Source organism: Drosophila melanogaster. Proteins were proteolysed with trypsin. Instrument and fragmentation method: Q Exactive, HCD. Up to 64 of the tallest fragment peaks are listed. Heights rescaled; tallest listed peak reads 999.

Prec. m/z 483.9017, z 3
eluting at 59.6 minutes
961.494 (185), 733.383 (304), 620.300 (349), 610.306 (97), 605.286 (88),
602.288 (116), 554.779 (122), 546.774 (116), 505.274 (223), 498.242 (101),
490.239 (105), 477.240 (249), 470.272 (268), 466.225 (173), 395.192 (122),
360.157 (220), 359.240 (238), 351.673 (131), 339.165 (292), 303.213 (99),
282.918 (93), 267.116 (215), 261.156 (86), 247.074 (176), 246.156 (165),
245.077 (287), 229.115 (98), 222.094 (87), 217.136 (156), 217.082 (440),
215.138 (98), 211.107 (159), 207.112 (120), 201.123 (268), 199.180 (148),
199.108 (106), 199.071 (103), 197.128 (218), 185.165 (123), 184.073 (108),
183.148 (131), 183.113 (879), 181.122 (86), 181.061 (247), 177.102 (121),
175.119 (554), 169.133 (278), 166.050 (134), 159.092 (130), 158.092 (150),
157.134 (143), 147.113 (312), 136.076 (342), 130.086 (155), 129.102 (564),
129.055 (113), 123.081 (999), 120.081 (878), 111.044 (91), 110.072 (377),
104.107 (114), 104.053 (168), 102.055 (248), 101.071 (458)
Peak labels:
147.113: y(1)
303.213: y(2)
505.274: y(4)
620.300: y(5)
733.383: y(6)
961.494: y(8)
546.774: y(9)^2
245.077: b(2)
129.102: y(1)-H2O
130.086: y(1)-NH3
602.288: y(5)-H2O
217.082: a(2)
102.055: immonium E
104.053: immonium M
Hits:
1. DEIMDIIDSDRK (confident, 99%)
Elemental formula: C59H100N16O24S | Calculated mass: 1448.6817 Da | Error: +1.1 ppm | Share of listed intensity explained: 25% | Cleavages seen: 8 of 11 | Protein: FACT complex subunit spt16 (dre4, Q8IRG6) | Order not shown by the fragments: D1-E2, D5-I6, S9-D10